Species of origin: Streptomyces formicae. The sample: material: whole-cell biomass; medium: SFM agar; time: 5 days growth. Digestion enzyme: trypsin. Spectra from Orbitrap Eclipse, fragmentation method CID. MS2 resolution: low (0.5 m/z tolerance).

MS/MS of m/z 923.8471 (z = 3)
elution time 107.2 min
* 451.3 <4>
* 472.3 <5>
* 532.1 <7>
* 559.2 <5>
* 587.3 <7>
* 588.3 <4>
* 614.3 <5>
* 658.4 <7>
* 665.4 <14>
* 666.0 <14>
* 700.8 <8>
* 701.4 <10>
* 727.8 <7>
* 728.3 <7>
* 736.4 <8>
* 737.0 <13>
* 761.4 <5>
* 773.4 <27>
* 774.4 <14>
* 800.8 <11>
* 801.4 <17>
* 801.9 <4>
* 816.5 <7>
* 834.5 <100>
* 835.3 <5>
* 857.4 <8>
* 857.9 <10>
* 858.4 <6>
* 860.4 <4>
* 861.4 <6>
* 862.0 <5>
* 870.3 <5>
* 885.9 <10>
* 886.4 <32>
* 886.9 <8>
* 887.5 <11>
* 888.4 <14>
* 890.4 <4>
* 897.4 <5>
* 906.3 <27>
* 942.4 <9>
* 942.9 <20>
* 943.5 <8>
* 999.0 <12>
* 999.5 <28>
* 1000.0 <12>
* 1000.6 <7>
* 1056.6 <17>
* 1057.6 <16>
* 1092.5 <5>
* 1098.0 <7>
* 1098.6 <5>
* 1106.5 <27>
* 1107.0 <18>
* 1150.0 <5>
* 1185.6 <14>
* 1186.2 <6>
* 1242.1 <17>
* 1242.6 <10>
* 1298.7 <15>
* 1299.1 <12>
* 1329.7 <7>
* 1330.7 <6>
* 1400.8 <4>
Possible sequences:
#1 (+304.21)-LALQEQDQVAAELGLLDADALLR | 99%
PTMs: a TMTpro tag on the N-terminus
Precursor mass error: -1.8 ppm
Explained intensity: 53%
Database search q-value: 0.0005
Protein's organism: Streptomyces formicae
Precursor neutral mass: 2768.519 Da
Residues the ladder does not order: L1-D7, Q8-V9, L22-R23
Fragment annotation: y4 = 472.3, y5 = 587.3, y6 = 658.4, b9++ = 665.4, b10++ = 700.8, b11++ = 736.4, y15-H2O++ = 761.4, y7 = 773.4, y7 isotope = 774.4, b12++ = 801.4, y16++ = 834.5, b13++ = 857.9, b14++ = 885.9, y8 = 886.4, b15++ = 942.9, b16++ = 999.0, y9 = 999.5, y10 = 1056.6, b20++ = 1185.6, b21++ = 1242.1, y12 = 1298.7, b9 = 1329.7, b9 isotope = 1330.7, b10 = 1400.8